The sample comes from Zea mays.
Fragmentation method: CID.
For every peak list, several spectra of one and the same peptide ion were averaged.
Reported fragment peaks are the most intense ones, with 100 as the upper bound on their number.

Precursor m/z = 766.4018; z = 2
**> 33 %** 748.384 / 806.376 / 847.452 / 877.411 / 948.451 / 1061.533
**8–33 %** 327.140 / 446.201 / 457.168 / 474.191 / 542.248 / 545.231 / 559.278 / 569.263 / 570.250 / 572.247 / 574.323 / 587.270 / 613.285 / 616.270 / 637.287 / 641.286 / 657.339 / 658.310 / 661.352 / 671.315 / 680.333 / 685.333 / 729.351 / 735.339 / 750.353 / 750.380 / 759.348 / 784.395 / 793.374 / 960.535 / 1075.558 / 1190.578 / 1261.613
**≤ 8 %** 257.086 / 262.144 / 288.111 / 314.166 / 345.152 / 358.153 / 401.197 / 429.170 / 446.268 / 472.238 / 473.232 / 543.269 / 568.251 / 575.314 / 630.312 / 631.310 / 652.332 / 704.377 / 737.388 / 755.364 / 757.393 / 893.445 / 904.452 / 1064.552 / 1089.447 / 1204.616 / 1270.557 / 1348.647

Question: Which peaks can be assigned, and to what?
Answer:
262.144,y2
358.153,int. EDL
446.268,y4
572.247,b5
574.323,y6
652.332,y13 2+
657.339,a6
661.352,y7
685.333,b6
748.384,y8
757.393,p-H2O 2+
784.395,b7
847.452,y9
960.535,y10
1075.558,y11
1204.616,y12

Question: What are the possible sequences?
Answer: LDVEDLVSSGAALSR
How sure: 99%

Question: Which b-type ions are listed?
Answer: b5, b6 and b7.

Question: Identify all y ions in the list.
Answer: y2, y4, y6, y7, y8, y9, y10, y11, y12 and y13.

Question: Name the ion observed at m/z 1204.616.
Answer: m/z 1204.616: y12, the last 12 residues (EDLVSSGAALSR), charge 1+.